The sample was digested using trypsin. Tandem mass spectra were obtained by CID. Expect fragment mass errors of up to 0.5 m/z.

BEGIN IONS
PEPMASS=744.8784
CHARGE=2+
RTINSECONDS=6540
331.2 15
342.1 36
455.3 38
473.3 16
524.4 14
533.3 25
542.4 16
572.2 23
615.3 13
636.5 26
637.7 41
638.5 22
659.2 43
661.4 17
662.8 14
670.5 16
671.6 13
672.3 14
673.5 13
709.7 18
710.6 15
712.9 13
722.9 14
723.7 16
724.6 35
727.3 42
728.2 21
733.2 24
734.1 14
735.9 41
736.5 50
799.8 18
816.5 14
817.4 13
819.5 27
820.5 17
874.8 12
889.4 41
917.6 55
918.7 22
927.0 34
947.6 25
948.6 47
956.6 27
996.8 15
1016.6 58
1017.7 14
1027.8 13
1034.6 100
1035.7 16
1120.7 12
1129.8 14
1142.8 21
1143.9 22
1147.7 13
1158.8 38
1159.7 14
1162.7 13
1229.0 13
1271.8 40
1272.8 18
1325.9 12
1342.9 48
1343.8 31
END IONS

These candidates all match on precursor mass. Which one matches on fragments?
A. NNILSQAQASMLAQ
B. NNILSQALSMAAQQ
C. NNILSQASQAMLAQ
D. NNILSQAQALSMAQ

Final answer: C, NNILSQASQAMLAQ.

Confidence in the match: 0.99
Explained peaks: 331.2 y3; 342.1 b3; 455.3 b4; 524.4 b5-18; 533.3 y5; 542.4 b5; 661.4 y6; 670.5 b6; 735.9 precursor-18^2; 819.5 y8; 820.5 y8 M+1; 947.6 y9; 956.6 b9; 1027.8 b10; 1034.6 y10; 1035.7 y10 M+1; 1147.7 y11; 1158.8 b11; 1159.7 b11 M+1; 1271.8 b12; 1272.8 b12 M+1; 1325.9 b13-17; 1342.9 b13; 1343.8 b13 M+1